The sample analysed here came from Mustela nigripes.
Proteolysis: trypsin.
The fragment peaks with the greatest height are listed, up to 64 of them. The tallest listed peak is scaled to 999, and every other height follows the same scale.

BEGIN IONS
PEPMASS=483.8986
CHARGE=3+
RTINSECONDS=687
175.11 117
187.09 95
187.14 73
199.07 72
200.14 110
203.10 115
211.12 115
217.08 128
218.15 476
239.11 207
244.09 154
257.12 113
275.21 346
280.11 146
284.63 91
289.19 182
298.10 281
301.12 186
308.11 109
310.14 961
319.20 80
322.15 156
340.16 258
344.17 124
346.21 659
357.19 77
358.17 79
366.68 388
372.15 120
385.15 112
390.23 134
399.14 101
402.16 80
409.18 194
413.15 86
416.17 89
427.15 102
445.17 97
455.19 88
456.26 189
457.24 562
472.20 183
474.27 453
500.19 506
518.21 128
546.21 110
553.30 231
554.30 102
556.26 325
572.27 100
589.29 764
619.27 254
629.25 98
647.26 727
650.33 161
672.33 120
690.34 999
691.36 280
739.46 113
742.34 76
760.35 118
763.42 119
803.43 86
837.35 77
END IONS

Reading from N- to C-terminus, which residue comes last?
Lysine, i.e. K.

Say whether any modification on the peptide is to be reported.
Yes, report carbamidomethylation on C4.

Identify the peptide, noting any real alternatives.
TTHC(+57.02)FLTDQGAAK
ID confidence: 0.99

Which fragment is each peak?
218.15: y2 | 289.19: y3 | 346.21: y4 | 474.27: y5 | 589.29: y6 | 690.34: y7 | 803.43: y8 | 203.10: b2 | 340.16: b3 | 500.19: b4 | 647.26: b5 | 760.35: b6 | 200.14: y2-H2O | 457.24: y5-NH3 | 572.27: y6-NH3 | 672.33: y7-H2O | 322.15: b3-H2O | 629.25: b5-H2O | 742.34: b6-H2O | 175.11: a2 | 472.20: a4 | 619.27: a5 | 199.07: internal-TD-H2O | 211.12: internal-TH-CO | 217.08: internal-TD | 239.11: internal-TH | 244.09: internal-DQ | 257.12: internal-QGA | 280.11: internal-C(+57.02)F-CO | 298.10: internal-HC(+57.02) | 308.11: internal-C(+57.02)F | 372.15: internal-DQGA | 399.14: internal-THC(+57.02) | 402.16: internal-TDQG | 445.17: internal-HC(+57.02)F | 546.21: internal-THC(+57.02)F

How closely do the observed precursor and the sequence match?
Calculated m/z 483.8979 implies an error of +1.5 ppm.

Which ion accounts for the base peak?
The ion y7 gives the peak at m/z 690.34; it corresponds to the last 7 residues (TDQGAAK), charge 1+.

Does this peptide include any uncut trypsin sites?
Zero missed sites.

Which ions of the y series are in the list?
y2, y3, y4, y5, y6, y7 and y8.